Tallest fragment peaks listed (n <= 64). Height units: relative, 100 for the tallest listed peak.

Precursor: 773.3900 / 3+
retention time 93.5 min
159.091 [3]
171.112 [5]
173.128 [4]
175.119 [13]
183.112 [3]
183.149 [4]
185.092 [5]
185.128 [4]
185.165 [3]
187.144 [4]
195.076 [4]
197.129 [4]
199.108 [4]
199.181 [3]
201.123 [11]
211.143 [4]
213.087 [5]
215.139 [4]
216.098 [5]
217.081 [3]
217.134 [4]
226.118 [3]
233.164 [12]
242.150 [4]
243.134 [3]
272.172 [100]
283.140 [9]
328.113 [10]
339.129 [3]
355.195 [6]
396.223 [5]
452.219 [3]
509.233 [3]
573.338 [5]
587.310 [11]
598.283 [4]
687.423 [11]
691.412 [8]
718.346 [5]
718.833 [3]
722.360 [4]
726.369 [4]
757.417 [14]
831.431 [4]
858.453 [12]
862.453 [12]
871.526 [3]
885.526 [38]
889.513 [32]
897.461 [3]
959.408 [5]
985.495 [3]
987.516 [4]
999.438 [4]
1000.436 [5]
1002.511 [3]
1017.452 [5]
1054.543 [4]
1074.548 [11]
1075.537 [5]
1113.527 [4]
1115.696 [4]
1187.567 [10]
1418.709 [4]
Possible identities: {"ETGINTGSQELLSETGISLDPR isolated at M+1": "90%"}
Mods: none
Species: Homo sapiens
Residues whose order the peaks leave open: E1-E10, G16-I17, S18-D20
Identified fragments: 175.119 (y1) | 213.087 (b2-18) | 272.172 (y2) | 587.310 (y5) | 598.283 (b6-18) | 757.417 (y7) | 858.453 (y8) | 987.516 (y9) | 999.438 (b10-18) | 1000.436 (b10-17) | 1017.452 (b10) | 1074.548 (y10) | 1113.527 (b11-17)

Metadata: Material from Homo sapiens was analysed. Conditions of this sample: material: cultured cells; fraction: HILIC fraction 11. The proteins had been digested by trypsin. The experiment used HCD for fragmentation.